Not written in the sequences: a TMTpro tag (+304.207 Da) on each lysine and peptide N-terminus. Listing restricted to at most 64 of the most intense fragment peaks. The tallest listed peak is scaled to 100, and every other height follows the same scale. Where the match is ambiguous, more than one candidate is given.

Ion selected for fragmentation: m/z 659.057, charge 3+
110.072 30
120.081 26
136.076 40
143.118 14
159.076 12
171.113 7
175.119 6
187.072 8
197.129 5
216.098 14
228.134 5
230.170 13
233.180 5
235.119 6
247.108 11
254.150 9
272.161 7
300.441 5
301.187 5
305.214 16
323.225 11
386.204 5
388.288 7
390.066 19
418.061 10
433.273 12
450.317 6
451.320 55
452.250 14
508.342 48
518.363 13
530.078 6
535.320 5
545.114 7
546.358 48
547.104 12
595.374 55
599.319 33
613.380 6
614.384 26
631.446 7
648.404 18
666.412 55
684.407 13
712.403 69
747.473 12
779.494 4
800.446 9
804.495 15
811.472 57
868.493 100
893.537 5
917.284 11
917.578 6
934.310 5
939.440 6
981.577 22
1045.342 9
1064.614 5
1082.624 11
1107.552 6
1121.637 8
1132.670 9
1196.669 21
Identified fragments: {"y1": 451.32, "y2": 508.34, "y3": 595.37, "y4": 666.41, "y5": 779.49, "y7": 893.54, "b1": 452.25, "b2": 599.32, "b3": 712.40, "b4": 811.47, "b5": 868.49, "b6": 981.58, "b7": 1082.62, "b9": 1196.67, "y4-H2O": 648.40, "b2-CH4SO": 535.32, "b4-CH4SO": 747.47, "b5-CH4SO": 804.50, "b6-CH4SO": 917.58, "b7-H2O": 1064.61, "b8-H2O": 1121.64, "b9-CH4SO": 1132.67, "a3": 684.41, "int. GL-CO": 143.12, "int. TG": 159.08, "int. GL": 171.11, "int. TGG": 216.10, "int. GGI": 228.13, "int. GLT-H2O": 254.15, "int. GLT": 272.16, "Imm-F": 120.08, "intact tag": 305.21}
Plausible peptides:
#1 M(+15.99)FLVGLTGGIASGK - 99%
Molecular formula: C77[13C]14H153N17[15N]4O24S
Explained intensity: 67%
Order not shown by the fragments: none

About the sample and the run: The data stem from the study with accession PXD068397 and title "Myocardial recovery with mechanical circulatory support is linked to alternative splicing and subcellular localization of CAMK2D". Origin (species): Homo sapiens. Peptides were generated by digestion with trypsin. MS/MS acquired on Q Exactive HF-X. Fragment peaks have been charge-reduced to 1+ wherever their charge could be determined.